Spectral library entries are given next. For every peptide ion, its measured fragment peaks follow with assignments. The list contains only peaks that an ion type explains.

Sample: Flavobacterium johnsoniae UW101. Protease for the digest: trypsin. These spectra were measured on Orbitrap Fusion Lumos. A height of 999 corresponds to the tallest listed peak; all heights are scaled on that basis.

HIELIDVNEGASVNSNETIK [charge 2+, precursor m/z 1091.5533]
216.098 31 internal-GAS
223.155 999 a2
243.134 74 internal-IE
251.150 703 b2
260.197 58 y2
342.203 31 internal-LID
356.218 66 internal-IEL
361.245 63 y3
362.183 572 b3-H2O
380.193 309 b3
465.282 89 a4
472.278 39 y4-H2O
490.289 59 y4
493.278 431 b4
578.368 102 a5
604.330 65 y5
606.362 254 b5
691.363 128 y6
703.377 39 b6-H2O
721.390 338 b6
788.381 39 y7-NH3
789.896 32 b15++
792.462 88 a7
805.406 240 y7
820.458 173 b7
904.476 108 y8
934.500 53 b8
991.506 191 y9
1062.542 61 y10
1063.545 170 b9
1083.048 59 prec-NH3++
1101.554 40 y11-H2O
1119.566 273 y11
1174.570 38 b11-NH3
1191.603 98 b11
1248.612 137 y12
1260.626 52 b12-H2O
1278.632 42 b12
1344.649 54 y13-H2O
1345.623 86 y13-NH3
1359.691 72 b13-H2O
1362.651 267 y13
1461.719 199 y14
1576.748 288 y15
1689.822 148 y16
1802.905 56 y17
1913.934 49 y18-H2O
1931.958 171 y18
ID confidence: 0.99